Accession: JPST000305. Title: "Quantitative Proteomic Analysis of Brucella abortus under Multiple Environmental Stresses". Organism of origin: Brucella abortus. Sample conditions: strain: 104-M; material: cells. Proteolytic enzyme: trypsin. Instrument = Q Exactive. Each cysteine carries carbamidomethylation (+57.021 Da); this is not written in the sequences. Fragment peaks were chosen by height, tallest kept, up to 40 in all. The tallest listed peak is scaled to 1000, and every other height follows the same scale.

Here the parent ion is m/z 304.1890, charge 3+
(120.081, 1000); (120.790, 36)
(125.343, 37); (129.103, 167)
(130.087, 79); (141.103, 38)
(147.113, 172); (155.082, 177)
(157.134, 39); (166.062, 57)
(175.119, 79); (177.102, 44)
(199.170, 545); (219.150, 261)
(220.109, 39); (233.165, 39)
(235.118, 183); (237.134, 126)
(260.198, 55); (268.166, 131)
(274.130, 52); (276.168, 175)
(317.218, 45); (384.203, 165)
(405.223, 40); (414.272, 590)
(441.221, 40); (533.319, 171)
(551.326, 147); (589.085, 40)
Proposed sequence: IFVHPGIK, 0.99
PTMs: none | Monoisotopic mass: 909.5436 Da | Error: +1.7 ppm | Share of listed intensity explained: 69% | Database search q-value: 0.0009 | Protein: MepA, penicillin-insensitive murein endopeptidase (mepA, Q576R8) | Position in protein: 223-230 | Species: Brucella abortus | Order taken from the database: I1-V3
Peaks accounted for:
(120.081, 1000) F immonium; (120.790, 36) ?
(125.343, 37) ?; (129.103, 167) y(1)-H2O
(130.087, 79) y(1)-NH3; (141.103, 38) ?
(147.113, 172) y(1); (155.082, 177) PG internal
(157.134, 39) ?; (166.062, 57) ?
(175.119, 79) ?; (177.102, 44) ?
(199.170, 545) ?; (219.150, 261) ?
(220.109, 39) ?; (233.165, 39) a(2)
(235.118, 183) HP internal; (237.134, 126) VH internal
(260.198, 55) y(2); (268.166, 131) PGI internal
(274.130, 52) ?; (276.168, 175) y(5)^2+
(317.218, 45) y(3); (384.203, 165) FVH internal
(405.223, 40) HPGI internal; (414.272, 590) y(4)
(441.221, 40) ?; (533.319, 171) ?
(551.326, 147) y(5); (589.085, 40) ?